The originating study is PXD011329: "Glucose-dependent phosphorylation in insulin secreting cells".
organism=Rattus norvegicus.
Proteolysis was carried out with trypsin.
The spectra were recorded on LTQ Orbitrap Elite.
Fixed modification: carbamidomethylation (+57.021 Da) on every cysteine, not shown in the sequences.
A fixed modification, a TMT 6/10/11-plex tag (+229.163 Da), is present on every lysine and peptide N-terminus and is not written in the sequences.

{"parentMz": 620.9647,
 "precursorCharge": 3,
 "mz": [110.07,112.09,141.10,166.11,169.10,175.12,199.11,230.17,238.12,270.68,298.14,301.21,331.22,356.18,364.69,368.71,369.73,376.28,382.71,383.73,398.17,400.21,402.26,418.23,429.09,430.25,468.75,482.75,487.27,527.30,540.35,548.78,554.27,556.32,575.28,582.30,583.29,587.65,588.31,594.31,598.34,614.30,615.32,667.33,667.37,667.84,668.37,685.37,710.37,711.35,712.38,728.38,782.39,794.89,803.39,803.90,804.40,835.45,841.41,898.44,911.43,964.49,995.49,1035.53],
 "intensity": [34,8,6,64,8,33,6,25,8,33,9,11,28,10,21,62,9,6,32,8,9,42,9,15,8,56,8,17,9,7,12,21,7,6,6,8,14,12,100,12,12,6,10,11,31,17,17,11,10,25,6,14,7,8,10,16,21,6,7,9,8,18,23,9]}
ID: AEPAS(+79.97)PAEAPQGDRR (0.99)
PTMs: phosphorylation on S5
Molecular formula: C71[13C]4H123N23[15N]O29P
Theoretical neutral mass: 1859.8730 Da
Precursor error: -0.4 ppm
Explained intensity: 57%
Cleavages seen: 9 of 14
Precursor neutral mass: 1859.872 Da
Order not fixed by the main ion series: P6-E8, P10-D13
Ion assignments: precursor-H3PO4+++ = 588.31 | y2++ = 166.11 | b2 = 430.25 | y7++ = 400.21 | y1 = 175.12 | y2 = 331.22 | y6-NH3 = 711.35 | cleaved tag = 230.17 | y6++ = 364.69 | y10++ = 548.78 | b8-H3PO4 = 964.49 | y13-H3PO4++ isotope = 667.84 | y6 = 728.38 | y11-H3PO4++ = 583.29 | b4 = 598.34 | y13-H3PO4++ = 667.33 | b1 = 301.21 | y6-NH3++ = 356.18 | y6-H2O = 710.37 | b9-H3PO4 = 1035.53 | a2 = 402.26 | internal EPA = 298.14 | internal PQGD = 398.17 | internal PA = 169.10 | y8-NH3 = 911.43 | immonium R-NH3 = 112.09 | b14-H3PO4++ = 794.89 | internal PQGDR = 554.27 | b3 = 527.30 | y7-NH3 = 782.39 | internal PA-CO = 141.10 | b7-H3PO4 = 835.45 | y5-NH3 = 614.30